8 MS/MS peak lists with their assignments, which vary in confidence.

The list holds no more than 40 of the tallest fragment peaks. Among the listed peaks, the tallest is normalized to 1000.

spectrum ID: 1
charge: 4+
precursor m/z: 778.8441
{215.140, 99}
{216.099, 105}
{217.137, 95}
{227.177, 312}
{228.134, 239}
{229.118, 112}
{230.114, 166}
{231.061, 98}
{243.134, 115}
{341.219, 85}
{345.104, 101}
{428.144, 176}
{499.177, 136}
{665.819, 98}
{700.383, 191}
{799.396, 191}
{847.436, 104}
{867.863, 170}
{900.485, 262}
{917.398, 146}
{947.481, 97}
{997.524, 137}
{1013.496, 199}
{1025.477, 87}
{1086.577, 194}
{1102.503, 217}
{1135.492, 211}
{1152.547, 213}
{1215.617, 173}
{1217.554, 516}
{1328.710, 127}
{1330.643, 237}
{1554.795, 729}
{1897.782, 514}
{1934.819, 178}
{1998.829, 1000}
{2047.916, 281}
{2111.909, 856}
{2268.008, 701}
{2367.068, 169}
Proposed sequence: DDNTATGAVGVLTYDLFHMQNHM(ox)C(cam)TER
Est. probability: 45%
Alternatives: DDNTATGAVGVLTYDLFHM(ox)QNHMC(cam)TER (40%)
These differ only in where the modification sits.
Measured neutral mass: 3111.347 Da
Matched peaks (top candidate): 867.86 (y13++), 1897.78 (y14), 1998.83 (y15), 2111.91 (y16), 2268.01 (y18), 2367.07 (y19), 231.06 (b2), 345.10 (b3), 1934.82 (y15-CH4SO), 2047.92 (y16-CH4SO), 428.14 (b4-H2O), 499.18 (b5-H2O), 228.13 (internal-GAV), 230.11 (internal-ATG)

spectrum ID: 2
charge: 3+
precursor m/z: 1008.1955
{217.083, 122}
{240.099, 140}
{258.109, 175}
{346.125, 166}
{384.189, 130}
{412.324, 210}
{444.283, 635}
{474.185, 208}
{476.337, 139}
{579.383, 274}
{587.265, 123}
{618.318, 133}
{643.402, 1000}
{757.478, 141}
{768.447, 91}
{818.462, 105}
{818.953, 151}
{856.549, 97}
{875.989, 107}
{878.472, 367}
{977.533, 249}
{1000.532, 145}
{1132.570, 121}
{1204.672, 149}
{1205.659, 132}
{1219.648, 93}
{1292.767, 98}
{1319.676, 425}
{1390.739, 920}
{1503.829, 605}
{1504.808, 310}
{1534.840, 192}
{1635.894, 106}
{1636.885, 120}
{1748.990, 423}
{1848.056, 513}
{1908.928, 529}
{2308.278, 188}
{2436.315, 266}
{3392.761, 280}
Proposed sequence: TDEQLESC(cam)LVVLTNQGELHVISLPSIK
Est. probability: 90%
Bond coverage: 12 of 26
Measured neutral mass: 3021.565 Da
Order not shown by the fragments: T1-D2, E6-V10, N14-Q15, G16-H19, I21-L23, P24-K27
Matched peaks: 444.28 (y4), 757.48 (y7), 856.55 (y8), 1292.77 (y12), 1534.84 (y14), 1635.89 (y15), 818.46 (y15++), 1748.99 (y16), 1848.06 (y17), 2436.32 (y22), 217.08 (b2), 346.13 (b3), 474.19 (b4), 587.27 (b5), 1636.89 (y15 iso1)

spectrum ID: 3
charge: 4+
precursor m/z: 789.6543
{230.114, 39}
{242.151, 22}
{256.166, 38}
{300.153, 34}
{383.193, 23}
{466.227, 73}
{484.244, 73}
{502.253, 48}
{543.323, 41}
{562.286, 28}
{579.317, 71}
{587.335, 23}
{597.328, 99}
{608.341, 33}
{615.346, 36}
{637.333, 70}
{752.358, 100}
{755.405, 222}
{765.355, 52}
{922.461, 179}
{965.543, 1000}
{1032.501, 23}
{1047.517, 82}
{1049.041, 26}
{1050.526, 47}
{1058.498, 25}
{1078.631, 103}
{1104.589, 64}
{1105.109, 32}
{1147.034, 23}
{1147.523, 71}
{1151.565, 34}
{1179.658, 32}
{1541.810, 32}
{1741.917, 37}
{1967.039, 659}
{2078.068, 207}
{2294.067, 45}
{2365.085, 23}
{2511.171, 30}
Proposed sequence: ASGSTTDVTQIQPQSIHISLRPDDSQVFK
Est. probability: 60%
Alternatives: something else (40%)
Measured neutral mass: 3154.588 Da
Matched peaks: 608.34 (y5), 1541.81 (y13), 1741.92 (y15), 1967.04 (y17), 1104.59 (y19++), 637.33 (y11-H2O++), 2078.07 (y18-NH3)

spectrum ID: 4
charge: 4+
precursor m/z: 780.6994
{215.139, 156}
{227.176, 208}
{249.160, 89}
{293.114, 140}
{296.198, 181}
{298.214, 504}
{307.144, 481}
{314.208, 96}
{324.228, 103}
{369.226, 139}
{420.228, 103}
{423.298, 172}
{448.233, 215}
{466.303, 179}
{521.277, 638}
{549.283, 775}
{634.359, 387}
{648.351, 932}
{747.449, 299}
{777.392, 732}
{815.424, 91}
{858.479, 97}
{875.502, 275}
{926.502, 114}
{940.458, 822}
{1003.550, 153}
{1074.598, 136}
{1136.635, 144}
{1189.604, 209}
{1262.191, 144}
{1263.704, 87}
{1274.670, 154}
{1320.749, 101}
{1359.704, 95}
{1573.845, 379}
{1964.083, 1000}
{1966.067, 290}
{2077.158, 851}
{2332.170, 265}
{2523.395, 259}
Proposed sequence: AILLSVPLLVVDNKQEIAEAQQLITIC(cam)K
Est. probability: 90%
Bond coverage: 11 of 27
Measured neutral mass: 3118.768 Da
Order not shown by the fragments: A1-L3, L4-V6, P7-I17, A18-E19, C27-K28
Matched peaks: 307.14 (y2), 420.23 (y3), 521.28 (y4), 634.36 (y5), 747.45 (y6), 875.50 (y7), 1003.55 (y8), 1074.60 (y9), 1274.67 (y11), 2523.40 (y22), 1262.19 (y22++), 298.21 (b3), 858.48 (y7-NH3), 296.20 (internal-LLS-H2O), 314.21 (internal-LLS), 324.23 (internal-PLL), 423.30 (internal-VPLL)

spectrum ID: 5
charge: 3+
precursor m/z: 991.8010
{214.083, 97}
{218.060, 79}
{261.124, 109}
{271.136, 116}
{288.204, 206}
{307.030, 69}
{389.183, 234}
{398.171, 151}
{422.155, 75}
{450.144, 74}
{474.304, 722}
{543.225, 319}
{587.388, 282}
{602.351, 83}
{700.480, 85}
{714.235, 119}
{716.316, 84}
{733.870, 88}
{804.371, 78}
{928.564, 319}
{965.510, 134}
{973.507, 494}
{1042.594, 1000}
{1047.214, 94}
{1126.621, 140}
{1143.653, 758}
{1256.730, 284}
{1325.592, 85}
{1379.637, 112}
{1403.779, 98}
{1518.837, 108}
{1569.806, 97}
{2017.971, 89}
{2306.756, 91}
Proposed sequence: GC(cam)SYFYSYPAVC(cam)DFLTNNNLLSVIR
Est. probability: 99%
Bond coverage: 12 of 24
Measured neutral mass: 2972.381 Da
Order not shown by the fragments: G1-C2, S3-Y8, P9-C12, S22-V23, I24-R25
Matched peaks: 288.20 (y2), 474.30 (y4), 587.39 (y5), 700.48 (y6), 928.56 (y8), 1042.59 (y9), 1143.65 (y10), 1256.73 (y11), 1403.78 (y12), 1518.84 (y13), 973.51 (y17++), 218.06 (b2), 1126.62 (y10-NH3), 450.14 (b4-H2O), 261.12 (internal-YP), 398.17 (internal-SYF), 543.23 (internal-PAVC(cam)D)

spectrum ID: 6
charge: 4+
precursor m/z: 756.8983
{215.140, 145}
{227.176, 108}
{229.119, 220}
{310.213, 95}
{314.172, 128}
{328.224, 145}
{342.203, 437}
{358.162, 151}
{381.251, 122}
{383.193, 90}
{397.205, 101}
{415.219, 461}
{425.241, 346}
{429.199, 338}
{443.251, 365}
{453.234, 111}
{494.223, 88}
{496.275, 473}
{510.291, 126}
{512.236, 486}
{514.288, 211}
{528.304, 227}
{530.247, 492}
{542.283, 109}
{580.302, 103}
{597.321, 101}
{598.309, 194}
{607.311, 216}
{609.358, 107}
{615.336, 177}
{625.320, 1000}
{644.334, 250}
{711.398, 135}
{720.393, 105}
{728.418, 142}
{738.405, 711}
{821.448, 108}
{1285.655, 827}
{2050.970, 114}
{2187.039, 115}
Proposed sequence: ITSPVLIIHGTEDEVIDFSHGLALYER
Est. probability: 60%
Alternatives: IDLTAPMIGTSPEETRQLHLEGALRM(ox)K selected as M+1 (15%); something else (25%)
Different peptides fit this precursor.
Measured neutral mass: 3023.564 Da
Matched peaks (top candidate): 580.30 (y4), 821.45 (y7), 2050.97 (y18), 215.14 (b2)

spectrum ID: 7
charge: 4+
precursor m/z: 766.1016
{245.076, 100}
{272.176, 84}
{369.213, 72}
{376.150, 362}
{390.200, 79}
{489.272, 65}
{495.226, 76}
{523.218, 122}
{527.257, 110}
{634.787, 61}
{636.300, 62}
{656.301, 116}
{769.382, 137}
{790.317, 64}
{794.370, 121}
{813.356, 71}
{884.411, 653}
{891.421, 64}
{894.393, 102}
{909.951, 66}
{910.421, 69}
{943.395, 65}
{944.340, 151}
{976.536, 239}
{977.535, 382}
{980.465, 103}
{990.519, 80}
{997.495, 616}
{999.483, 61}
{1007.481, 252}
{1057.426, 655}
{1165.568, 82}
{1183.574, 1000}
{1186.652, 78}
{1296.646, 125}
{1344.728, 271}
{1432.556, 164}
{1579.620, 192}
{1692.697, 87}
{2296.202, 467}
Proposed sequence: SVDEGFDQHDIPYDFIWLDIEHADGK
Est. probability: 90%
Bond coverage: 8 of 25
Measured neutral mass: 3060.377 Da
Order not shown by the fragments: S1-F15, A23-K26
Matched peaks: 390.20 (y4), 527.26 (y5), 656.30 (y6), 769.38 (y7), 884.41 (y8), 997.50 (y9), 1183.57 (y10), 1296.65 (y11), 980.47 (y9-NH3), 1165.57 (y10-H2O), 376.15 (internal-PYD), 523.22 (internal-PYDF), 636.30 (internal-PYDFI)

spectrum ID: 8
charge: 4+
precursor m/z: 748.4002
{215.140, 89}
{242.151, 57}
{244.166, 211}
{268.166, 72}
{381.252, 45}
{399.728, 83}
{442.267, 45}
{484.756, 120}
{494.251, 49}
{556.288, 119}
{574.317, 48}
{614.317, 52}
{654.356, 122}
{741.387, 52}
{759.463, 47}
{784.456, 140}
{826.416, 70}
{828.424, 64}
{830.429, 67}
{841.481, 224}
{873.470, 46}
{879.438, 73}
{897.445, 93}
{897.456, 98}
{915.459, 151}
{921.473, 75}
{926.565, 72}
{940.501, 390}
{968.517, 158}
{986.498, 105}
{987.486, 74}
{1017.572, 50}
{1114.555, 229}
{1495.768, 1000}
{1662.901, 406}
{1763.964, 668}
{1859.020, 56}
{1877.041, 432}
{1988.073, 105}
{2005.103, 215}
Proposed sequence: ITRPADSSSAQLTGLRPDTTYTVTLTPK
Est. probability: 90%
Bond coverage: 11 of 27
Measured neutral mass: 2989.572 Da
Order not shown by the fragments: I1-T2, R3-D6, G14-Y21, T22-T26, P27-K28
Matched peaks: 244.17 (y2), 759.46 (y7), 1662.90 (y15), 1763.96 (y16), 1877.04 (y17), 2005.10 (y18), 215.14 (b2), 654.36 (b6), 741.39 (b7), 828.42 (b8), 915.46 (b9), 986.50 (b10), 1114.56 (b11), 614.32 (b12++), 873.47 (y16-H2O++), 1859.02 (y17-H2O), 1988.07 (y18-NH3), 897.45 (b9-H2O), 242.15 (internal-QL)

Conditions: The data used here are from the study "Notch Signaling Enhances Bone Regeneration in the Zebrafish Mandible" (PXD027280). The biological material was derived from Danio rerio. The study asks how Notch signaling affects bone regeneration after mandibular injury in zebrafish, using pharmacological Notch inhibition and conditional transgenic Notch stimulation. Proteomics of the regenerating mandible tissue was used to examine how Notch shapes the metabolic landscape of the callus. Homogenized mandible tissue protein (200 µg) digested by FASP with LysC and trypsin, C18 desalted; nanoUPLC 180 min reversed-phase gradient on Q Exactive HF, positive ESI, Top15 data-dependent HCD. The sample was digested using trypsin. The instrument in this experiment was Q Exactive HF. Processing: isotope clusters collapsed and converted to charge 1; other peaks left as measured.